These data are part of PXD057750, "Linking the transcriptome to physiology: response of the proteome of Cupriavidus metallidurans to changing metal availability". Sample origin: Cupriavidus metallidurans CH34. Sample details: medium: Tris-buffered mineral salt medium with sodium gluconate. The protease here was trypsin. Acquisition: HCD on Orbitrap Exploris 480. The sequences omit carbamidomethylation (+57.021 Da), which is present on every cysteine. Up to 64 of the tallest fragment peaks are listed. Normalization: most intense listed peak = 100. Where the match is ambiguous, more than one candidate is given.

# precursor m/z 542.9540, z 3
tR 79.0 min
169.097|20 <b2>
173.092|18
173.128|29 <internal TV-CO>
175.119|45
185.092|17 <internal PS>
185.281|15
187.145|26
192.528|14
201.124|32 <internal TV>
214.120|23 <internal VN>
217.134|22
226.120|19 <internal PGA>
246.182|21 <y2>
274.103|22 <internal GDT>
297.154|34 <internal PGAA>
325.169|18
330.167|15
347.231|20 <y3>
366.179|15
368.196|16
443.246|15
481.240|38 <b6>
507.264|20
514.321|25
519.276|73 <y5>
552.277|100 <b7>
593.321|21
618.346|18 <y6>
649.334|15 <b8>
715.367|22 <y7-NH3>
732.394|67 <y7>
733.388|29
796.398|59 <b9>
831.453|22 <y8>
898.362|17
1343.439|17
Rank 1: APSPGAAPFVNVGDTVK
Confidence: firm
Modified residues: none
Calculated mass: 1625.8413 Da
Error: -0.7 ppm
Share of listed intensity explained: 65%
Bonds covered: 10 of 16
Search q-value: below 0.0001
Source protein: Biotin carboxyl carrier protein of acetyl-CoA carboxylase (accB, Q1LIU0)
Precursor neutral mass: 1625.840 Da